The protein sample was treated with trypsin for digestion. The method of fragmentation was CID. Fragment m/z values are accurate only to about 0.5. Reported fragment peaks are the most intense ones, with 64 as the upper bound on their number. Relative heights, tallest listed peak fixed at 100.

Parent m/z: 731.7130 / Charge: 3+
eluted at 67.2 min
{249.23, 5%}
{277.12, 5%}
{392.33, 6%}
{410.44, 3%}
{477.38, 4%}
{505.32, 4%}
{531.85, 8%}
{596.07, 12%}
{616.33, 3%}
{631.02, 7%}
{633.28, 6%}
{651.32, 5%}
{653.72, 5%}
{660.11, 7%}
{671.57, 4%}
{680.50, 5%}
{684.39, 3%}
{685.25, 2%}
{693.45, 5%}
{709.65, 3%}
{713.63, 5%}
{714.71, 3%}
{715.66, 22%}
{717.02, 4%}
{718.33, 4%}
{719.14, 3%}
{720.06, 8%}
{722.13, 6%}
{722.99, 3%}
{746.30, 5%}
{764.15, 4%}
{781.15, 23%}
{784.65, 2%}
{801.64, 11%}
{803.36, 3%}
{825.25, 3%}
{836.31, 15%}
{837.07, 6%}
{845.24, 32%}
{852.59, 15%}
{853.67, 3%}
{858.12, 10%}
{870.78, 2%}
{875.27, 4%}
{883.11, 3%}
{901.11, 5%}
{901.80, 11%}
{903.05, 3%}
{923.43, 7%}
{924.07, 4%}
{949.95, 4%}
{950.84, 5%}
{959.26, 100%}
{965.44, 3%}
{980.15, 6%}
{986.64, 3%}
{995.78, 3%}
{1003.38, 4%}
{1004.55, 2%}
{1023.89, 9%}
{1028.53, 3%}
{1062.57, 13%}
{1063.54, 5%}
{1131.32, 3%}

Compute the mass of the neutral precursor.
(m/z − 1.00728) × 3 = 2192.117 Da.

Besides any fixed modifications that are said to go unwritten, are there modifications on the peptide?
No, none to report.

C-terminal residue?
Lysine, symbol K.

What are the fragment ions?
| m/z | ion |
|---|---|
| 852.59 | y7 |
| 965.44 | y8 |
| 1062.57 | y9 |
| 531.85 | y9++ |
| 596.07 | y10++ |
| 660.11 | y11++ |
| 781.15 | y13++ |
| 845.24 | y14++ |
| 901.80 | y15++ |
| 959.26 | y16++ |
| 277.12 | b2 |
| 392.33 | b3 |
| 505.32 | b4 |
| 633.28 | b5 |
| 746.30 | b6 |
| 671.57 | b11++ |
| 764.15 | b13++ |
| 715.66 | y12-H2O++ |
| 836.31 | y14-H2O++ |
| 616.33 | b5-NH3 |
| 249.23 | a2 |
| 1023.89 | y17++ or b17++ |
| 853.67 | y7 iso1 |
| 1063.54 | y9 iso1 |

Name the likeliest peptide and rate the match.
FEDIQLEQKPLGQFMLEK
Conf.: almost certain

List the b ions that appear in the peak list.
b2, b3, b4, b5, b6, b11 and b13.

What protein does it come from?
Luciferin 4-monooxygenase (A0A8W8HRT3), residues 321 to 338; number of other genes with the same peptide: 2.

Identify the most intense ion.
The ion at m/z 959.26 is y16++, corresponding to the last 16 residues (DIQLEQKPLGQFMLEK), charge 2+.

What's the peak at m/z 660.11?
The peak at m/z 660.11 comes from y11++, that is, the last 11 residues (QKPLGQFMLEK), charge 2+.